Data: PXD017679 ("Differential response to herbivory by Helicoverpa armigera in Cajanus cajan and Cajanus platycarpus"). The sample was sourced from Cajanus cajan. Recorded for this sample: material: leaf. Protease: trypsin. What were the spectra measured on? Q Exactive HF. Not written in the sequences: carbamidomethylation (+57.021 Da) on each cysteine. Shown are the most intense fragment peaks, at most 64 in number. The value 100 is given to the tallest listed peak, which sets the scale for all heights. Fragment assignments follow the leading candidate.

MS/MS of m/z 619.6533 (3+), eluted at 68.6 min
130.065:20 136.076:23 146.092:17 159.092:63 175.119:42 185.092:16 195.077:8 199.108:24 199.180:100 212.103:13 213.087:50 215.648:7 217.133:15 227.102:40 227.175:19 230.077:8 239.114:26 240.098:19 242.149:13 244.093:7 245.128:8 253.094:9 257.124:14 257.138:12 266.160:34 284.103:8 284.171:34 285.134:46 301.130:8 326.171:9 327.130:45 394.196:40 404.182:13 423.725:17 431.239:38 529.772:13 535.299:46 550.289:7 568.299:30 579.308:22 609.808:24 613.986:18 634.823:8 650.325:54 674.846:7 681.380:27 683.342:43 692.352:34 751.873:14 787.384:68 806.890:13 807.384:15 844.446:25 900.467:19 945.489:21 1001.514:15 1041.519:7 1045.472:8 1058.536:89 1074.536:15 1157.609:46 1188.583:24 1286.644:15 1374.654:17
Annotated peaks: y(2) at 284.171, y(3) at 431.239, y(4) at 568.299, y(5) at 681.380, y(6) at 844.446, y(7) at 945.489, y(8) at 1074.536, y(9) at 1188.583, y(10) at 1374.654, y(11)++ at 751.873, b(2) at 227.175, b(12)++ at 787.384, y(2)-H2O at 266.160, y(4)-H2O at 550.289, y(12)-H2O++ at 806.890, y(12)-NH3++ at 807.384, a(2) at 199.180, precursor-NH3+++ at 613.986, imm(Y) at 136.076, imm(W) at 159.092
Best hit: LIQQWNETYLHFHK, 0.99
Mods: none
Molecular formula: C88H125N23O22
Calculated monoisotopic mass: 1855.9370 Da
Taxon: Cajanus cajan
Measured neutral mass: 1855.938 Da
Order not shown by the fragments: H13-K14
Probably co-isolated: FPDNPEVGTLHDNFVR (3+), giving y(1) at 175.119, b(2) at 245.128, y(4) at 535.299, y(5) at 650.325, y(7) at 900.467, y(8) at 1001.514, y(9) at 1058.536, y(10) at 1157.609, y(11) at 1286.644